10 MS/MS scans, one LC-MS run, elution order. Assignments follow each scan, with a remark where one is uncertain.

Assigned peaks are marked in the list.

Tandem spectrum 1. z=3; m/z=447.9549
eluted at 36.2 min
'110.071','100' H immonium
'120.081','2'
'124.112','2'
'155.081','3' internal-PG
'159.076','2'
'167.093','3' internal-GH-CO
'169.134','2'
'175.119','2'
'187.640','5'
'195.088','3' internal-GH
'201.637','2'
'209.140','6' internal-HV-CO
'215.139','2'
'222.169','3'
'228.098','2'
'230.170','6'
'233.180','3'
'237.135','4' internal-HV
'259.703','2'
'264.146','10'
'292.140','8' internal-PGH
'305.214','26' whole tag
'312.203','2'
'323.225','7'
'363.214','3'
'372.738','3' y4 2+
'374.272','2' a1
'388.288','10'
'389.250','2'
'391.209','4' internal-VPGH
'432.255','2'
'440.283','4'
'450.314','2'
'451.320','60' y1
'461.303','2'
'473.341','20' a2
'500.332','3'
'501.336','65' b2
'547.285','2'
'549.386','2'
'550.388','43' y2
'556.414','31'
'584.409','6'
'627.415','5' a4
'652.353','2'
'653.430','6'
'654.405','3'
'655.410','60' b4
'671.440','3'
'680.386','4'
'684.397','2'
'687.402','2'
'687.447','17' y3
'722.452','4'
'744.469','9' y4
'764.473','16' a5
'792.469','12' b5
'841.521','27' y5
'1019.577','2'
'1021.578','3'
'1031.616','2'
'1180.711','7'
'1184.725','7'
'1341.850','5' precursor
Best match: [+304.2071]-PVPGHVK[+304.2071]
Certainty: near certain, 98%
Modified residues: a TMTpro tag on the N-terminus and a TMTpro tag on K7; Precursor mass error: +0.2 ppm; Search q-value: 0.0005; Observed mass: 1340.843 Da

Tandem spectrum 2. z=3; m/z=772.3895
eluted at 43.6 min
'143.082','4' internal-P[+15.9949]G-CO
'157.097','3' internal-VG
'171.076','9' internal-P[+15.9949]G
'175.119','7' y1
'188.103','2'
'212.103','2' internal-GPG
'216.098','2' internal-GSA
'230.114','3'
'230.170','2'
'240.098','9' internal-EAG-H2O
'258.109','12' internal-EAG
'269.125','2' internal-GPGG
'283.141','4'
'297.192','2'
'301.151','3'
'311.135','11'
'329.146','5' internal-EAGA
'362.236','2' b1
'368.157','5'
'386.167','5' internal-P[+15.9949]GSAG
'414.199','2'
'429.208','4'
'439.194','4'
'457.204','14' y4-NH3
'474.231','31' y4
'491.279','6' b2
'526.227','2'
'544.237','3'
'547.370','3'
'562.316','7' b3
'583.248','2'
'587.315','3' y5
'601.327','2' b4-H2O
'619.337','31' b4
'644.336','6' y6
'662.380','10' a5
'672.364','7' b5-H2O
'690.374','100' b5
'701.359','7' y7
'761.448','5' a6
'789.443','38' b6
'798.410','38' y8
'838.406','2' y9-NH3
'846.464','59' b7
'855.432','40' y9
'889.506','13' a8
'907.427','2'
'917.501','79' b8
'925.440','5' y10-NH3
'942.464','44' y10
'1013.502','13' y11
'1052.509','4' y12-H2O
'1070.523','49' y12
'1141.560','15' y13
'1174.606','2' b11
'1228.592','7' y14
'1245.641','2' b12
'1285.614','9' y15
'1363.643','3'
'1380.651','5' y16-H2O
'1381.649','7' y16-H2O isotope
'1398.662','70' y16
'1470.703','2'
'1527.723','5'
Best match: [+304.2071]-GEAGAVGAP[+15.9949]GSAGASGPGGLP[+15.9949]GER
Certainty: likely, 75%
Next best: something else [long shot, 25%]
Observed mass: 2314.147 Da

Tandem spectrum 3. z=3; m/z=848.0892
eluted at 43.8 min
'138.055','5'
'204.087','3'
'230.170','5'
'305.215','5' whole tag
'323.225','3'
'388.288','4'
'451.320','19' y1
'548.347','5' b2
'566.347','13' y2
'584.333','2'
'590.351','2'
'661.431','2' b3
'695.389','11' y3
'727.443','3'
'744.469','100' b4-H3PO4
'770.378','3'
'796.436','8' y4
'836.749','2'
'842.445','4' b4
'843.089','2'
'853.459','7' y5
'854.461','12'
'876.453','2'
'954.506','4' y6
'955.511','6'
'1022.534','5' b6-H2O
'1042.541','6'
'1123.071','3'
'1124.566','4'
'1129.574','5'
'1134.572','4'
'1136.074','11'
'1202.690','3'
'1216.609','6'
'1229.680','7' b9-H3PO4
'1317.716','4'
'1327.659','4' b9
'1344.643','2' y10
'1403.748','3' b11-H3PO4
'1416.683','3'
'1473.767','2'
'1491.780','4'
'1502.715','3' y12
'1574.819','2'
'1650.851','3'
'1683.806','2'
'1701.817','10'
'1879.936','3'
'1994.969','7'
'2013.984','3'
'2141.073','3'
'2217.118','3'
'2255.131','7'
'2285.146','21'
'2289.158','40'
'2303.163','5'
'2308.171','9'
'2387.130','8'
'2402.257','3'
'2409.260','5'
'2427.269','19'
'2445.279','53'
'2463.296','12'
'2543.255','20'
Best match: [+304.2071]-SRLT[+79.9663]PTSAESSSTGTEDK[+304.2071]
Certainty: near certain, 98%
Modified residues: a TMTpro tag on the N-terminus, phosphorylation on T4 and a TMTpro tag on K18; Precursor mass error: +0.0 ppm; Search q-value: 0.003; Source protein: Sequestosome-1 (Sqstm1, O08623); Observed mass: 2541.246 Da

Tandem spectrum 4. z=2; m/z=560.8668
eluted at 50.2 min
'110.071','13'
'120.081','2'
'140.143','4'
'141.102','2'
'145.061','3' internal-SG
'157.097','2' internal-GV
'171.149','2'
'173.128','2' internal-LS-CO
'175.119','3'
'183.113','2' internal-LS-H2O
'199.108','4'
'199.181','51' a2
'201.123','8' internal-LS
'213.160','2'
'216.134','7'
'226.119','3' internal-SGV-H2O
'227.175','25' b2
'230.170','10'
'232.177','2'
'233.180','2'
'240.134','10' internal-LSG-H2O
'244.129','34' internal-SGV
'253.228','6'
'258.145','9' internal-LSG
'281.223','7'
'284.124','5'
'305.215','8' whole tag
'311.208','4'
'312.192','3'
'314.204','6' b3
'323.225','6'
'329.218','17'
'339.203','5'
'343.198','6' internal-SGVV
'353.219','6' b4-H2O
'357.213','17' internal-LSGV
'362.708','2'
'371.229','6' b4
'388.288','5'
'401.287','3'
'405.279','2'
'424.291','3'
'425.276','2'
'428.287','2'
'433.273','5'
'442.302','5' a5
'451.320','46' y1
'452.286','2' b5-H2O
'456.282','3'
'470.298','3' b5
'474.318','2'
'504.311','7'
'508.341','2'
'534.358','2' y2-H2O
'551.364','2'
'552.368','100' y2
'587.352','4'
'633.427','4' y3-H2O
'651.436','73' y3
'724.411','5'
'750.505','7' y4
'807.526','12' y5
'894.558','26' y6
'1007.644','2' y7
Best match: ILSGVVTK[+304.2071]
Certainty: near certain, 99%
Modified residues: a TMTpro tag on K8; Precursor mass error: +0.2 ppm; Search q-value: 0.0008; Observed mass: 1119.719 Da

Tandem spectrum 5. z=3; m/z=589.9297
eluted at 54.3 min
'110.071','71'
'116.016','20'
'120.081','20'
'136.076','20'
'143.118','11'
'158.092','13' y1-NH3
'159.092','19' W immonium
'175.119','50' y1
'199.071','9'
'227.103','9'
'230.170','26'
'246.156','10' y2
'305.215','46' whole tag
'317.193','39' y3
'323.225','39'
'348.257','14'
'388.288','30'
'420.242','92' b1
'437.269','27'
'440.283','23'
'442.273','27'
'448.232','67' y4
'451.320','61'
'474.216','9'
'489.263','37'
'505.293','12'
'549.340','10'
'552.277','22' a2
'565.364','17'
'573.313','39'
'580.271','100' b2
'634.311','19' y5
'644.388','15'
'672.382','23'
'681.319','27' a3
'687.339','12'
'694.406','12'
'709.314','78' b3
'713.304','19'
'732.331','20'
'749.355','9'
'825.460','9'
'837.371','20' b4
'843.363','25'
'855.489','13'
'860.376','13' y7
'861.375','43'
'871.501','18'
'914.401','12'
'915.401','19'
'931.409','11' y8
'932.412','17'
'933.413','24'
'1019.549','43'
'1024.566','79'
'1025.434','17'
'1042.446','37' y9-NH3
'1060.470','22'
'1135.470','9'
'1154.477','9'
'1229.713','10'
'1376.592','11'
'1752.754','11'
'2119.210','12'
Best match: [+304.2071]-DC[+57.0215]EQAEN[-17.0265]WMAAR
Certainty: likely, 70%
Next best: something else [long shot, 30%]
Observed mass: 1766.767 Da

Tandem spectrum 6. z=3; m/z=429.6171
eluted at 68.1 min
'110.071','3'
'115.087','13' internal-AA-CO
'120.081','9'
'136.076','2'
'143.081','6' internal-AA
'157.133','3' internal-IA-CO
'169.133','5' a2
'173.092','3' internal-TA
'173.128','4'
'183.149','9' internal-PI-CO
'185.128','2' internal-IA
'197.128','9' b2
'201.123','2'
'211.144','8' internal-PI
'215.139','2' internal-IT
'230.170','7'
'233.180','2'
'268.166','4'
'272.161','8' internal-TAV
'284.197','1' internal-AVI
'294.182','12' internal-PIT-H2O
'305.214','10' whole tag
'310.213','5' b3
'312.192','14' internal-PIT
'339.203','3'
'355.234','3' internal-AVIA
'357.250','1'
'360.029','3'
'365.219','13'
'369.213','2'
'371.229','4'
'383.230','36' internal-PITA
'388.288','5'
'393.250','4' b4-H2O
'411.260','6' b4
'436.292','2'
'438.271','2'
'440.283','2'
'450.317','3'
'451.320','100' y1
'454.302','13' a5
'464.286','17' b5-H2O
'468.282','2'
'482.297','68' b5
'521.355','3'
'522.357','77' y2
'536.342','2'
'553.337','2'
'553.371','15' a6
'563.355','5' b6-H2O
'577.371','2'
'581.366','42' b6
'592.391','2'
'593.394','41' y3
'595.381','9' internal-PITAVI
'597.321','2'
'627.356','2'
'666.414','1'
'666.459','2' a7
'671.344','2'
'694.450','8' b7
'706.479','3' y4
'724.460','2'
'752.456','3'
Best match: VPITAVIAAK[+304.2071]
Certainty: near certain, 99%
Modified residues: a TMTpro tag on K10; Precursor mass error: +0.0 ppm; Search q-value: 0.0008; Source protein: Tripeptidyl-peptidase 2 (Tpp2, Q64560); Observed mass: 1285.829 Da

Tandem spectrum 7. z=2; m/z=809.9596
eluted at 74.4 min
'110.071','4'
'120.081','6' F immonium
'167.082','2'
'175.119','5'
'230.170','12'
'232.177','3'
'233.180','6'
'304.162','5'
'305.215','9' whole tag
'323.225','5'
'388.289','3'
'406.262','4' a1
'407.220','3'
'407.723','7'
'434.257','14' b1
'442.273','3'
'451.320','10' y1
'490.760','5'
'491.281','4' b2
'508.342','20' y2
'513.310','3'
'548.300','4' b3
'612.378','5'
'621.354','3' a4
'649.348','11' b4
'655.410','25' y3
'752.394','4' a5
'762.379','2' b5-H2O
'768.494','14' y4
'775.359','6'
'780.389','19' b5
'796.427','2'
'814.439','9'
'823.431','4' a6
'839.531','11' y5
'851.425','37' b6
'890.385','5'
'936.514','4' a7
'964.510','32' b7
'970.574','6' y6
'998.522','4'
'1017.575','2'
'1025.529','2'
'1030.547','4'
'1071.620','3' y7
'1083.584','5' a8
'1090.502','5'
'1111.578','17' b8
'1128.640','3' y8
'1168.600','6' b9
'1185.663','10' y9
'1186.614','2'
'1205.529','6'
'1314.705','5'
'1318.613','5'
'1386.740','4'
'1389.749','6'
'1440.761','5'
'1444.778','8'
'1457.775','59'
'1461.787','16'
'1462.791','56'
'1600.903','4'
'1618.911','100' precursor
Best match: [+304.2071]-EGGTMALFGK[+304.2071]
Certainty: near certain, 99%
Modified residues: a TMTpro tag on the N-terminus and a TMTpro tag on K10; Precursor mass error: +0.1 ppm; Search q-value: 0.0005; Observed mass: 1617.905 Da

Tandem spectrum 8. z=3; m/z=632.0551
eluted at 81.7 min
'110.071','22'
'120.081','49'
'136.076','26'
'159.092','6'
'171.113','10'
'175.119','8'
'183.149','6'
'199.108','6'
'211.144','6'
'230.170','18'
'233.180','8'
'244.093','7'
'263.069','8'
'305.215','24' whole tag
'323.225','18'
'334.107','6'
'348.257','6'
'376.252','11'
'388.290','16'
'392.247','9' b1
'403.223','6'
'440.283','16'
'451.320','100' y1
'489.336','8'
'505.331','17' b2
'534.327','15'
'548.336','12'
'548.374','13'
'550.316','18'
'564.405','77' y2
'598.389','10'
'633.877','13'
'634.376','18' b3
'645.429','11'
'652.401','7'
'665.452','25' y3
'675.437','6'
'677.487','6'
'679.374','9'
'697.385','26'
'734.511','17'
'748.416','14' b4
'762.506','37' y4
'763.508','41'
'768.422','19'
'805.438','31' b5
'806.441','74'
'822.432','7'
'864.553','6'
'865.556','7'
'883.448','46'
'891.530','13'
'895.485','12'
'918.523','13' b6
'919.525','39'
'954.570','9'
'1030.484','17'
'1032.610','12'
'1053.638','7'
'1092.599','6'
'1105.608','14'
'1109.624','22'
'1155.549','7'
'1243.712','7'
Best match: [+304.2071]-SIENGLLTPTLK[+304.2071]
Certainty: near certain, 99%
Modified residues: a TMTpro tag on the N-terminus and a TMTpro tag on K12; Precursor mass error: +0.1 ppm; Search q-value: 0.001; Source protein: Long-chain-fatty-acid--CoA ligase 5 (Acsl5, O88813); Observed mass: 1893.143 Da

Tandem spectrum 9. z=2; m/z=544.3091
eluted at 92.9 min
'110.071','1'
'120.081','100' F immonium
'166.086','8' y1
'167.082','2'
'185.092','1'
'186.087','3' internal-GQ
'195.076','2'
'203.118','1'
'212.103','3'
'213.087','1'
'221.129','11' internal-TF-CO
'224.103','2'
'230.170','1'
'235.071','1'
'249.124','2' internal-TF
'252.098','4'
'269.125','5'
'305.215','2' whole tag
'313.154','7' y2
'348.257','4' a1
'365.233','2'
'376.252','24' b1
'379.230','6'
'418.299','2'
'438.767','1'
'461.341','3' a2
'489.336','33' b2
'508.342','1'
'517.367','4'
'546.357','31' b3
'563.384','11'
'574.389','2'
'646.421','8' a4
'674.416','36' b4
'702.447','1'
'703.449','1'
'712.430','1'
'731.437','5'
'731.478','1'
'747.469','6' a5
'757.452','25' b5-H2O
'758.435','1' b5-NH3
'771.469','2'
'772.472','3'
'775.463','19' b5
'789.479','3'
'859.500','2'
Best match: [+304.2071]-ALGQTFF
Certainty: near certain, 98%
Modified residues: a TMTpro tag on the N-terminus; Precursor mass error: +0.2 ppm; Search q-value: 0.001; Source protein: Wolframin ER transmembrane glycoprotein (Wfs1, E9PT53); Observed mass: 1086.604 Da

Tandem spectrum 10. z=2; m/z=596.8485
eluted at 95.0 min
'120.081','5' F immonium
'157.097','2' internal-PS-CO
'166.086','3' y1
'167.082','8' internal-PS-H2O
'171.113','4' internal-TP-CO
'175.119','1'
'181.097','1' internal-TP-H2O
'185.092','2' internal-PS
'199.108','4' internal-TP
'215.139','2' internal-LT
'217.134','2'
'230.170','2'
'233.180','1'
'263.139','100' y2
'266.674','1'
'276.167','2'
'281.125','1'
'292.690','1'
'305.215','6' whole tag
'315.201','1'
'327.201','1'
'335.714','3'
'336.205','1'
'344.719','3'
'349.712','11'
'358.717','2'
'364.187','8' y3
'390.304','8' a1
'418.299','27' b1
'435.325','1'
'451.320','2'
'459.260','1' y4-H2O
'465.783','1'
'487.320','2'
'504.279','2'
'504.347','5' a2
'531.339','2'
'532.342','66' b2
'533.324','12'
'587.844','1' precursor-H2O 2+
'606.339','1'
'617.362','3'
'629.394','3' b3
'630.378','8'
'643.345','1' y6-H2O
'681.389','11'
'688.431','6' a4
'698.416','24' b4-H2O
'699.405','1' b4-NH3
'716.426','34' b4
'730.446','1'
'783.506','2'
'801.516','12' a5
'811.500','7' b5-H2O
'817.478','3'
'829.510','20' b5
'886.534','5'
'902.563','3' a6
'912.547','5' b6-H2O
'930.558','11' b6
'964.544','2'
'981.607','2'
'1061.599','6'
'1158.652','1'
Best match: [+304.2071]-LNPSLTPF
Certainty: near certain, 99%
Modified residues: a TMTpro tag on the N-terminus; Precursor mass error: +0.0 ppm; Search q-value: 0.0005; Observed mass: 1191.682 Da

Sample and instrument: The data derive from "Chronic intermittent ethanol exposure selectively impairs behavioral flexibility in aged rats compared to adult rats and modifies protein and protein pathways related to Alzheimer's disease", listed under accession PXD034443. Sample: Rattus norvegicus. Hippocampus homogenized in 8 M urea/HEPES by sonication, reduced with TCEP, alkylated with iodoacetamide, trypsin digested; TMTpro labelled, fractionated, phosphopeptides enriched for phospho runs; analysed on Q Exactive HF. Conditions of this sample: material: hippocampus; time: young adult (8 weeks old at start); tmt mix: ethanol gavage and water gavage rats; fraction: 11. The digestion used trypsin. For these measurements the instrument was Q Exactive HF.